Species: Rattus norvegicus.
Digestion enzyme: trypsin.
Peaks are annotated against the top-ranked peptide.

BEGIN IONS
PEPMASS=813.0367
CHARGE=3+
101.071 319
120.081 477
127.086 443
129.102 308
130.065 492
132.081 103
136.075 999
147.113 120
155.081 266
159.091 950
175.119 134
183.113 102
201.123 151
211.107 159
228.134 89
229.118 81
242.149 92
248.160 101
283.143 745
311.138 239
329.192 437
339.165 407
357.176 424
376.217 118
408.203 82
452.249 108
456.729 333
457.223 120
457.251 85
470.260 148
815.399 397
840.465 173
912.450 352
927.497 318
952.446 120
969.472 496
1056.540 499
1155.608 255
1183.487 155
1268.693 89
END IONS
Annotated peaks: 147.113: y1 +K; 248.160: y2 +T; 376.217: y4 +GA; 815.399: y8; 408.203: y8^2+; 912.450: y9 +P; 456.729: y9^2+; 969.472: y10 +G; 311.138: b2 +YF; 1183.487: b10; 129.102: y1-18; 952.446: y10-17; 283.143: a2; 127.086: internal-GP-28; 155.081: internal-GP; 120.081: imm F; 136.075: imm Y; 159.091: imm W
Plausible peptides: {"YFEN[Deamidated]GKDVNDWVGPPNNNGATK": "60%", "YFENGKDVN[Deamidated]DWVGPPNNNGATK": "20%"}
Neutral mass: 2436.088 Da